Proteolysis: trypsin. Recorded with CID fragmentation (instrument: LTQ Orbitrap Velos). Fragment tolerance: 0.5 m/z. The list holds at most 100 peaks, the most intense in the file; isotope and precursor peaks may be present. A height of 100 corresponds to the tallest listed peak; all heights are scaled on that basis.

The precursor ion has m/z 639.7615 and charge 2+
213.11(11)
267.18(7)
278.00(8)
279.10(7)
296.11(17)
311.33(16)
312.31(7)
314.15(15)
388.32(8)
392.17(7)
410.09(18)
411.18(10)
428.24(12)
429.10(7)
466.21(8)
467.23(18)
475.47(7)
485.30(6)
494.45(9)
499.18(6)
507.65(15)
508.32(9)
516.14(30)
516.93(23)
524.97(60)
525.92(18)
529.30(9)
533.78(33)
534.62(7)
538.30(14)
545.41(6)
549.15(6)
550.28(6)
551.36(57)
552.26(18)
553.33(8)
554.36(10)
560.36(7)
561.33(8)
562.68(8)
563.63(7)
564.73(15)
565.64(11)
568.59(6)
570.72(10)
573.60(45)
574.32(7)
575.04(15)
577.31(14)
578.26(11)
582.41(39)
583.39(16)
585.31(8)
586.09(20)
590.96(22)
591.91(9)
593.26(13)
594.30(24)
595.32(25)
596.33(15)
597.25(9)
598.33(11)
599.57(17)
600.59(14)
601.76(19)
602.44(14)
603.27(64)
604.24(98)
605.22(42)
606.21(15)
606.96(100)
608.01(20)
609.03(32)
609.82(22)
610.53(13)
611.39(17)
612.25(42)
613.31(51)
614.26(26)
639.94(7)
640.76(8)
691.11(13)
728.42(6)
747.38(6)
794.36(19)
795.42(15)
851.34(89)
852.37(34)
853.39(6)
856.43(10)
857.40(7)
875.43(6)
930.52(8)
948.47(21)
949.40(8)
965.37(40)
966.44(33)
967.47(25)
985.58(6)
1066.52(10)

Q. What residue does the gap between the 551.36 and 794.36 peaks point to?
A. The residue matching the gap of 243.00 is tyrosine (Y) with phosphorylation, residue mass 243.03.

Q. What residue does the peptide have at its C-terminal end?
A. R, arginine.

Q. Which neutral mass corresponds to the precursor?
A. 1277.508 Da, found by subtracting 1.00728 from the m/z and multiplying the difference by 2.

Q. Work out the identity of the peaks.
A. 388.32 (y3 +NVR), 551.36 (y4 +Y), 794.36 (y5 +Y[Phospho]), 851.34 (y6 +G), 965.37 (y7 +N), 1066.52 (y8 +T), 533.78 (y8²⁺), 582.41 (y9²⁺ +P), 213.11 (b2 +DP), 314.15 (b3 +T), 428.24 (b4 +N), 485.30 (b5 +G), 728.42 (b6 +Y[Phospho]), 296.11 (b3-H2O), 410.09 (b4-H2O), 467.23 (b5-H2O), 552.26 (y4+i), 852.37 (y6+i)

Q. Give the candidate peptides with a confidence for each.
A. DPTNGY[Phospho]YNVR (95%)

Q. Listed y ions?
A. y3, y4, y5, y6, y7, y8 and y9.

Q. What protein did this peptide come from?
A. Kin of IRRE-like protein 1 (KIRREL1, Q96J84), residues 600 to 609.